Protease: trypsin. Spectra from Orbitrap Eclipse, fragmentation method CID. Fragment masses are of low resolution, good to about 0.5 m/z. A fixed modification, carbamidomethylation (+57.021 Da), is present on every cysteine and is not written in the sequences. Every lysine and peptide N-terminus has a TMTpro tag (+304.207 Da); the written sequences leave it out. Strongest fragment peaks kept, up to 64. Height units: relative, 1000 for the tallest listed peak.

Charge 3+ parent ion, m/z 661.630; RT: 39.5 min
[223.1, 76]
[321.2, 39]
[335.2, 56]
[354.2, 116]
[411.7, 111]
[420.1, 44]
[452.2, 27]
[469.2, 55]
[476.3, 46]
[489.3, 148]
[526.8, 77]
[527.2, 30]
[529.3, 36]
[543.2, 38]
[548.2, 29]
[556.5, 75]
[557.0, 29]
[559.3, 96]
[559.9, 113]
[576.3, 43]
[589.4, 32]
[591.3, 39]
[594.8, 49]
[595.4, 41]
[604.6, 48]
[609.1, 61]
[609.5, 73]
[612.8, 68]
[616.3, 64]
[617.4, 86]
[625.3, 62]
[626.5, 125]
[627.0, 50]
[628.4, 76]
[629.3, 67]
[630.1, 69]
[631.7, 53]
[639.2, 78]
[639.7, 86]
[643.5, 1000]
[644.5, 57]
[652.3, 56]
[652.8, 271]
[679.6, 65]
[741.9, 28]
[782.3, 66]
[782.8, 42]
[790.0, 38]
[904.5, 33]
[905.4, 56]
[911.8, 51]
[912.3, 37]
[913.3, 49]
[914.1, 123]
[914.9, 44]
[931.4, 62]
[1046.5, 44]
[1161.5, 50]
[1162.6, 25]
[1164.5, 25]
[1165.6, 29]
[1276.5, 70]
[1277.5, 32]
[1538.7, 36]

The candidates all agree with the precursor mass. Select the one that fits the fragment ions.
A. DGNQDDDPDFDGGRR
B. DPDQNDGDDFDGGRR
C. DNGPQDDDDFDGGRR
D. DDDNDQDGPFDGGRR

Selected: C, DNGPQDDDDFDGGRR.

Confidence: secure
Labelled peaks:
223.1,y4++
354.2,y6++
411.7,y7++
420.1,b1
469.2,y8++
526.8,y9++
543.2,y5-NH3
591.3,b3
639.7,y11-H2O++ or y11-NH3++
782.3,y14++
913.3,b6-H2O
931.4,b6
1046.5,b7
1161.5,b8
1162.6,b8 isotope
1276.5,b9
1538.7,b11